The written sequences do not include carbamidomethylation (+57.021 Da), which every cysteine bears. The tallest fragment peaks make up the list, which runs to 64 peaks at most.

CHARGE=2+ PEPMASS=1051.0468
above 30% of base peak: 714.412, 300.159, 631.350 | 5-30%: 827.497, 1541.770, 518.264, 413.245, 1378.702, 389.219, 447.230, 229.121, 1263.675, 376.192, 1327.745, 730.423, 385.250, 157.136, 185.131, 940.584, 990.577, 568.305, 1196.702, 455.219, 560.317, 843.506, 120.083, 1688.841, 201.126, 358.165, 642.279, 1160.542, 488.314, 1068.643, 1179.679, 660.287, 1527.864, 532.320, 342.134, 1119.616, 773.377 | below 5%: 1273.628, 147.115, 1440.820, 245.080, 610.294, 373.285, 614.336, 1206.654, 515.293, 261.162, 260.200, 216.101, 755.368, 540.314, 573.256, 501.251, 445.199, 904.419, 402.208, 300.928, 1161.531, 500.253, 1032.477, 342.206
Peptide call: AIDLFYDGSEFLVLENQK, probability 0.99
Modified residues: none
Formula: C97H145N21O31
Monoisotopic mass: 2100.0415 Da
Mass error: +17.8 ppm
Matched intensity: 48%
Backbone bonds with an ion: 15 of 17
Assigned peaks: 120.083 imm(F) | 147.115 y1 | 157.136 a2 | 185.131 b2 | 261.162 int. LF | 300.159 b3 | 342.206 int. IDL | 376.192 int. DLF | 385.250 a4 | 389.219 y3 | 413.245 b4 | 500.253 y4-H2O | 518.264 y4 | 532.320 a5 | 560.317 b5 | 631.350 y5 | 730.423 y6 | 843.506 y7 | 990.577 y8 | 1119.616 y9 | 1206.654 y10 | 1263.675 y11 | 1378.702 y12 | 1541.770 y13 | 1688.841 y14
Probable co-eluting peptide: IDESQSLMQQIIPEDLLK (2+, m/z 1050.57): 229.121 b2 | 260.200 y2 | 358.165 b3 | 373.285 y3 | 445.199 b4 | 488.314 y4 | 573.256 b5 | 714.412 y6 | 773.377 b7 | 827.497 y7 | 904.419 b8 | 940.584 y8 | 1032.477 b9 | 1068.643 y9 | 1160.542 b10 | 1196.702 y10 | 1273.628 b11 | 1327.745 y11 | 1527.864 y13

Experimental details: Sample conditions: material: bacterial cells; medium: meat simulation medium; time: exponential growth phase. The enzyme used for digestion was trypsin. How were the spectra acquired? On Q Exactive HF-X, using HCD.